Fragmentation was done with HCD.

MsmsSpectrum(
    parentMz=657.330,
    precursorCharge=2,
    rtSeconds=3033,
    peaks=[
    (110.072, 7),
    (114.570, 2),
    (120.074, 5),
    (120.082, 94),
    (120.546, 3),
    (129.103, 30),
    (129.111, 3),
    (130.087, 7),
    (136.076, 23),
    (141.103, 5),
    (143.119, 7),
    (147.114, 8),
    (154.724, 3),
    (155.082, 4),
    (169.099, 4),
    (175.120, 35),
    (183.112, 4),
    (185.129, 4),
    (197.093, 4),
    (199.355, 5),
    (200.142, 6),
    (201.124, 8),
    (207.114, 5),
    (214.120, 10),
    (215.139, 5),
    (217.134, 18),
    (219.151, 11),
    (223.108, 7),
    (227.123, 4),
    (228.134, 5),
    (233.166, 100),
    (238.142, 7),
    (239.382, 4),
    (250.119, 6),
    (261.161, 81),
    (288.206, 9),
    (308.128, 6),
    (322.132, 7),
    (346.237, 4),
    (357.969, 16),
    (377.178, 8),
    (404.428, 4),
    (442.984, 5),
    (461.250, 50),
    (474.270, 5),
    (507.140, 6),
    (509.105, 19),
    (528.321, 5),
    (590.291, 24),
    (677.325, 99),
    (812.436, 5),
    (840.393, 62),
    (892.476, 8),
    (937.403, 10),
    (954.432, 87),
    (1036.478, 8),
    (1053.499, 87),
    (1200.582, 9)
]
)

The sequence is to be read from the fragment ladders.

The precursor's neutral mass is 1312.645 Da, given m/z 657.330 and charge 2+.

y series (read from the C-terminus; start 19.018, water plus a proton):
y1 175.120: +156.102 = R
y? 461.250: +286.130 = residues left unassigned
y? 590.291: +129.041 = E
y? 677.325: +87.034 = S
y? 840.393: +163.068 = Y
y? 954.432: +114.039 = N
y? 1053.499: +99.067 = V
y? 1200.582: +147.083 = F
Delta mass, final y ion to intact peptide (MH+): 113.07 = L/I

Stepping through the b ions from the N-terminus, beginning from a proton (1.007):
b2 261.161: +260.154 = a gap consistent with F + L/I
b4 474.270: +213.109 = a gap consistent with G + R, or N + V

Result: LFVNYSE<286.130>R, incomplete where a mass is shown. L is written for L/I.

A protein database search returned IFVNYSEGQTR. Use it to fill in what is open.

286.130 = GQT (calculated 286.128)
Total: 1312.641 Da calculated, 1312.645 Da from the precursor.

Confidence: 99%
Peak labels: a2 at 233.166, y6 at 677.325, Imm-F at 120.082, y8 at 954.432, y9 at 1053.499, b2 at 261.161, y7 at 840.393, y4 at 461.250, y1 at 175.120, y5 at 590.291, Imm-Y at 136.076, int VN at 214.120, y8-NH3 at 937.403, y10 at 1200.582, y9-NH3 at 1036.478, b4 at 474.270